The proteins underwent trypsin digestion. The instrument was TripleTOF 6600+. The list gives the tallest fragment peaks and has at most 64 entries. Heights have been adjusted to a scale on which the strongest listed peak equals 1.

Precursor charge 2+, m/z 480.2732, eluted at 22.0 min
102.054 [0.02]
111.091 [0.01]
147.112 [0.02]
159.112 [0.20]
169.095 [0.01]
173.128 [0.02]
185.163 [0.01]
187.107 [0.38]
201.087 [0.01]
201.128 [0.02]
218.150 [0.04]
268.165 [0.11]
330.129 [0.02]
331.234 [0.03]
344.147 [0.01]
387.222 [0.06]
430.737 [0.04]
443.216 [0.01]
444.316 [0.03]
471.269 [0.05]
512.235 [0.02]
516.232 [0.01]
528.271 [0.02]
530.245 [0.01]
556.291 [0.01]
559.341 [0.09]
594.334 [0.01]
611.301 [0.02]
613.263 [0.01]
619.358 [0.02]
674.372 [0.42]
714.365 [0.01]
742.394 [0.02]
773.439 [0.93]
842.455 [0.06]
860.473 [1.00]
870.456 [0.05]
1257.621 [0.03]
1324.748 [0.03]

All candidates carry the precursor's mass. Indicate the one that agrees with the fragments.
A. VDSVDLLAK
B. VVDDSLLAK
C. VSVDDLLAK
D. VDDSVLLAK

C fits best. Ion matches (b and y): 9 for A, 8 for B, 13 for C and 9 for D.

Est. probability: 0.99
Peak labels: y8 860.473, y7 773.439, y6 674.372, b2 187.107, a2 159.112, b3-H2O 268.165, y5 559.341, y7(2+) 387.222, y8-H2O 842.455, prec-H2O(2+) 471.269, y2 218.150, y8(2+) 430.737, y3 331.234, y4 444.316, y1 147.112, b6-H2O 611.301, b7 742.394, internal VDD 330.129, internal DDL 344.147, b5 516.232, b2-H2O 169.095